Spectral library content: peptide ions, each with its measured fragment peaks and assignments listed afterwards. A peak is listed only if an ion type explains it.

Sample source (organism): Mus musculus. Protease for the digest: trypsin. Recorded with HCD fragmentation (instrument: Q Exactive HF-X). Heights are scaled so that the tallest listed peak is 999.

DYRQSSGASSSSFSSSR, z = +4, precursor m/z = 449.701
[129.07,155] "int. GA"; [136.08,252] "immonium Y"; [175.12,309] "y(1)"; [251.10,158] "a(2)"; [262.15,105] "y(2)"
[349.18,334] "y(3)"; [436.21,999] "y(4)"; [563.26,45] "b(4)"; [565.27,37] "y(5)-H2O"; [583.28,232] "y(5)"
[650.29,56] "b(5)"; [652.30,48] "y(6)-H2O"; [670.31,102] "y(6)"; [737.32,42] "b(6)"; [757.35,49] "y(7)"
[794.34,137] "b(7)"; [837.38,79] "a(8)"; [865.38,200] "b(8)"; [931.42,29] "y(9)"; [934.40,26] "b(9)-H2O"
[952.40,38] "b(9)"; [1021.44,28] "b(10)-H2O"; [1022.43,49] "b(10)-NH3"; [1108.46,34] "b(11)-H2O"
Match probability: 0.99

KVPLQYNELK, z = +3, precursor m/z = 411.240
[86.10,999] "immonium L/I"; [129.10,599] "y(1)-H2O"; [136.08,350] "immonium Y"; [147.11,255] "y(1)"; [211.14,101] "b(2)-NH3"
[228.17,117] "b(2)"; [260.20,111] "y(2)"; [325.22,124] "b(3)"; [339.20,69] "int. PLQ"; [407.15,57] "int. YNE"
[438.31,63] "b(4)"; [503.28,90] "y(4)"; [666.35,140] "y(5)"; [777.38,69] "y(6)-NH3"; [794.40,17] "y(6)"
Match probability: 0.99